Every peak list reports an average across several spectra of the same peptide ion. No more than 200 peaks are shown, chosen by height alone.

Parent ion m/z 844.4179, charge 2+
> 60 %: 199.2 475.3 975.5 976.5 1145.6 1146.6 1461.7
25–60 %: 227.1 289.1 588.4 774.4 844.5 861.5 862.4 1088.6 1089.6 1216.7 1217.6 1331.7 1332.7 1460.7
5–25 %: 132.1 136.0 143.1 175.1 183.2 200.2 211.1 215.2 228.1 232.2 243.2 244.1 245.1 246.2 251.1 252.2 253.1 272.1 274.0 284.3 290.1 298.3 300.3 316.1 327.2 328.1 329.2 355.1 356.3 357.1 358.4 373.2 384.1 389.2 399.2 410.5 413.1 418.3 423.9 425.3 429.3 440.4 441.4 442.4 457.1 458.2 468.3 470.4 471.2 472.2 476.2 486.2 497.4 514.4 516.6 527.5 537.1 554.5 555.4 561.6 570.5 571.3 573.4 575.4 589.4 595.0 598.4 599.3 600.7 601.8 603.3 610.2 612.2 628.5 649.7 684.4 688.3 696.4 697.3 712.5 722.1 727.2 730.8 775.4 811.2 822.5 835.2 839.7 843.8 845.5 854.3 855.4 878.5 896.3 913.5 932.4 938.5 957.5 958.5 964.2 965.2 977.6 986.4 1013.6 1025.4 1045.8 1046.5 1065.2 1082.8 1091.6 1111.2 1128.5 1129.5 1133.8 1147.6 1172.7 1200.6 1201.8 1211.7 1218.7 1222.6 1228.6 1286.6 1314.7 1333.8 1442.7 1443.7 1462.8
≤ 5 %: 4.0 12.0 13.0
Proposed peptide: LLEDAGLN[+0.9840]SWLGEGGR, 99%
PTMs: deamidation on N8
Chemical formula: C73H114N20O26
Share of listed intensity explained: 45%
Protein: Glutathione/L-cysteine transport system ATP-binding/permease protein CydC (cydC, P23886)
Species: Escherichia coli
Residues the ladder does not order: none
Ions assigned:
m/z 175.1: y1+
m/z 199.2: a2+
m/z 215.2: y2-NH3+
m/z 227.1: b2+
m/z 232.2: y2+
m/z 289.1: y3+
m/z 356.3: b3+
m/z 418.3: y4+
m/z 458.2: y5-NH3+
m/z 471.2: b4+
m/z 475.3: y5+
m/z 476.2: y5+ 13C
m/z 571.3: a6+ or y6-NH3+
m/z 588.4: y6+
m/z 589.4: y6+ 13C
m/z 599.3: b6+
m/z 684.4: a7+
m/z 712.5: b7+
m/z 774.4: y7+
m/z 775.4: y7+ 13C
m/z 861.5: y8+
m/z 862.4: y8+ 13C
m/z 958.5: y9-H2O+
m/z 976.5: y9+
m/z 977.6: y9+ 13C
m/z 1089.6: y10+
m/z 1128.5: y11-H2O+
m/z 1146.6: y11+
m/z 1147.6: y11+ 13C
m/z 1200.6: y12-NH3+
m/z 1217.6: y12+
m/z 1218.7: y12+ 13C
m/z 1314.7: y13-H2O+
m/z 1332.7: y13+
m/z 1333.8: y13+ 13C
m/z 1443.7: y14-H2O+
m/z 1461.7: y14+
m/z 1462.8: y14+ 13C

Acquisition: Taxonomy: Escherichia coli. Fragmentation method: HCD. Low-resolution MS/MS; allow 0.5 m/z on fragment masses.